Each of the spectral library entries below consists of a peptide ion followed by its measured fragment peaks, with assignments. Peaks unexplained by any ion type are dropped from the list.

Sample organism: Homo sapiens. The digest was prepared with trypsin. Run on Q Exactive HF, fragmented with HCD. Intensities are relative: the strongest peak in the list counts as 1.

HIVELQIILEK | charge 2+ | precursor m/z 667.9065
pk 101.0713 0.105 (imm(Q))
pk 102.0554 0.117 (imm(E))
pk 110.0717 1.000 (imm(H))
pk 129.1025 0.455 (y1-18)
pk 130.0869 0.177 (y1-17)
pk 147.1129 0.264 (y1)
pk 199.1807 0.075 (int. II-28)
pk 215.1390 0.075 (int. EL-28)
pk 223.1555 0.745 (a2)
pk 227.1756 0.065 (int. II)
pk 243.1346 0.070 (int. EL)
pk 251.1511 0.525 (b2)
pk 258.1454 0.128 (y2-18)
pk 332.2081 0.117 (b3-18)
pk 350.2193 0.068 (b3)
pk 360.7077 0.067 (b6(2+))
pk 389.2387 0.115 (y3)
pk 470.2637 0.066 (int. VELQ)
pk 502.3270 0.130 (y4)
pk 720.4046 0.242 (b6)
pk 833.4896 0.230 (b7)
pk 946.5696 0.159 (b8)
pk 985.5863 0.079 (y8)
pk 1084.6670 0.418 (y9)
pk 1197.7421 0.083 (y10)
Probability correct: 0.99

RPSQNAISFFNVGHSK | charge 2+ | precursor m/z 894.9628
pk 129.1025 0.230 (y1-18)
pk 147.1130 0.098 (y1)
pk 167.0935 0.108 (int. GH-28)
pk 195.0877 0.079 (int. GH)
pk 225.0987 0.122 (int. HS)
pk 234.1456 0.142 (y2)
pk 353.1936 0.093 (y3-18)
pk 371.2038 0.206 (y3)
pk 410.2149 0.068 (y4-18)
pk 428.2248 0.369 (y4)
pk 527.2947 0.118 (y5)
pk 641.3375 0.100 (y6)
pk 767.4189 0.185 (b7)
pk 778.3951 0.208 (b14(2+))
pk 788.4022 0.080 (y7)
pk 813.4001 0.092 (b15-17(2+))
pk 821.9096 0.216 (b15(2+))
pk 822.4092 0.240 (b15(2+) M+1)
pk 885.9562 0.544 (prec-18(2+))
pk 886.4540 1.000 (prec-17(2+))
pk 1001.5170 0.168 (b9)
pk 1022.5027 0.111 (y9)
pk 1148.5841 0.153 (b10)
pk 1262.6323 0.199 (b11)
pk 1333.7006 0.286 (a12)
pk 1361.7018 0.268 (b12)
pk 1390.7218 0.067 (a13)
pk 1401.6964 0.084 (b13-17)
pk 1418.7202 0.559 (b13)
Probability correct: 0.99